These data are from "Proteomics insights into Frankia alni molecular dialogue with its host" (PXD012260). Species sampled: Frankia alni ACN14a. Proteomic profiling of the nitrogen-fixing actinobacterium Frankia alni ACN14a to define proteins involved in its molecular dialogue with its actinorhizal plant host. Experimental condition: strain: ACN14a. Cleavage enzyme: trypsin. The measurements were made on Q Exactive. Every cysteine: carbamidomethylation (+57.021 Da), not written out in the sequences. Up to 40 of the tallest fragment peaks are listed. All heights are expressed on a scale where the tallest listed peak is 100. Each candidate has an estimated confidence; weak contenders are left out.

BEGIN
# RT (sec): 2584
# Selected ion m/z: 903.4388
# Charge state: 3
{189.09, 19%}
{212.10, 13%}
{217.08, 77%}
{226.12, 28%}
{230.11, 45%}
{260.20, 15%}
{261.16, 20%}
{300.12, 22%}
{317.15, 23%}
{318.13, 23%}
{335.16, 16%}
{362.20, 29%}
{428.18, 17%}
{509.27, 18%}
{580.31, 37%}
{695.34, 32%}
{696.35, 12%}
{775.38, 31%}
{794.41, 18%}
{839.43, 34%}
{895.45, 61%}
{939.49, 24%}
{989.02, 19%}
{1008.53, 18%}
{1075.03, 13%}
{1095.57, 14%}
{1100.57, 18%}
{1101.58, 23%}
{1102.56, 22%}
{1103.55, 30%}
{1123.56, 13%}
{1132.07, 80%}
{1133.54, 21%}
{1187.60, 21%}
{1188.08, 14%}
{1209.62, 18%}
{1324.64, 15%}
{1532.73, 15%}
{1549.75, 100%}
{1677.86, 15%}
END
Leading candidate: TDTQGGGDVSIKPQDNSITVDAFTNK
Reliability: very strong, 99%
Modified residues: none; Chemical formula: C113H182N32O45; Theoretical neutral mass: 2707.2937 Da; Explained intensity: 85%; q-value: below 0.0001
Explained peaks: y2 261.16, y3 362.20, y4 509.27, y5 580.31, y6 695.34, y7 794.41, y8 895.45, y9 1008.53, y10 1095.57, y11 1209.62, y12 1324.64, y14 1549.75, y14^2 775.38, y15 1677.86, y15^2 839.43, y17^2 939.49, y18^2 989.02, y20^2 1075.03, y21^2 1103.55, y22^2 1132.07, b2 217.08, b3 318.13, y14-NH3 1532.73, y22-NH3^2 1123.56, y23-NH3^2 1187.60, b3-H2O 300.12, b4-H2O 428.18, a2 189.09, internal TQ-H2O 212.10, internal PQ 226.12, internal TQ 230.11